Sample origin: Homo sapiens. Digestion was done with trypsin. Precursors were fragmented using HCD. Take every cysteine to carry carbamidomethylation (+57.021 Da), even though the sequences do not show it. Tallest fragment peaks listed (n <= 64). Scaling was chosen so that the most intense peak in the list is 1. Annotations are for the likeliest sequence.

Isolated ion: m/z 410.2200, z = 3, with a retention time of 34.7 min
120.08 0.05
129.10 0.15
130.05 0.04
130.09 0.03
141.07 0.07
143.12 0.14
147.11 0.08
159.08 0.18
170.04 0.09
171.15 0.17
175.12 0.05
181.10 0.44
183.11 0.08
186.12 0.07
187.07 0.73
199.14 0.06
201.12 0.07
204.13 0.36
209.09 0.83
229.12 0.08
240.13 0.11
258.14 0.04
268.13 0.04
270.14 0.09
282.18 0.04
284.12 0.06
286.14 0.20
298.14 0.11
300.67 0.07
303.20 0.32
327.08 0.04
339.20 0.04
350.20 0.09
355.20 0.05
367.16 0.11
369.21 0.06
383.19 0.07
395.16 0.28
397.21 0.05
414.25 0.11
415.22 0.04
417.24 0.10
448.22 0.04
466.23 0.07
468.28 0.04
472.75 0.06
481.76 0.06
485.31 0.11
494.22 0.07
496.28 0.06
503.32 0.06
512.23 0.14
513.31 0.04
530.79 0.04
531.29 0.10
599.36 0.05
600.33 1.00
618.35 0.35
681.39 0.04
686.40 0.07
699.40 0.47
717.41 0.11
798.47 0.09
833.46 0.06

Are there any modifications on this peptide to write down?
No, there is none to report.

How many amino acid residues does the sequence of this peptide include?
Its length is 12 residues.

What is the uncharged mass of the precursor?
1227.638 Da, found by subtracting 1.00728 from the m/z and multiplying the difference by 3.

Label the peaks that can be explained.
| m/z | ion |
|---|---|
| 147.11 | y1+ +K |
| 204.13 | y2+ +G |
| 303.20 | y3+ +V |
| 503.32 | y5+ +SL |
| 618.35 | y6+ +D |
| 717.41 | y7+ +V |
| 284.12 | b3+ +EPG |
| 512.23 | b5+ +EV |
| 129.10 | y1-H2O+ |
| 130.09 | y1-NH3+ |
| 186.12 | y2-H2O+ |
| 485.31 | y5-H2O+ |
| 600.33 | y6-H2O+ |
| 300.67 | y6-H2O++ |
| 699.40 | y7-H2O+ |
| 350.20 | y7-H2O++ |
| 798.47 | y8-H2O+ |
| 209.09 | b2-H2O+ |
| 395.16 | b4-H2O+ |
| 494.22 | b5-H2O+ |
| 159.08 | int GE-CO |
| 171.15 | int VV-CO |
| 183.11 | int SL-H2O |
| 187.07 | int GE |
| 199.14 | int VV |
| 201.12 | int SL |
| 229.12 | int EV |
| 268.13 | int GEV-H2O |
| 286.14 | int GEV |
| 383.19 | int PGEV |
| 415.22 | int VDSL |

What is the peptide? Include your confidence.
EPGEVVDSLVGK
Reliability: 0.99

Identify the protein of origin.
Spindlin-1 (SPIN1, Q9Y657), residues 205 to 216; it is shared, with other genes numbering 1.

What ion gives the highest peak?
m/z 600.33 corresponds to y6-H2O+, i.e. the last 6 residues (DSLVGK), charge 1+ after loss of water.

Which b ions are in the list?
b3 and b5.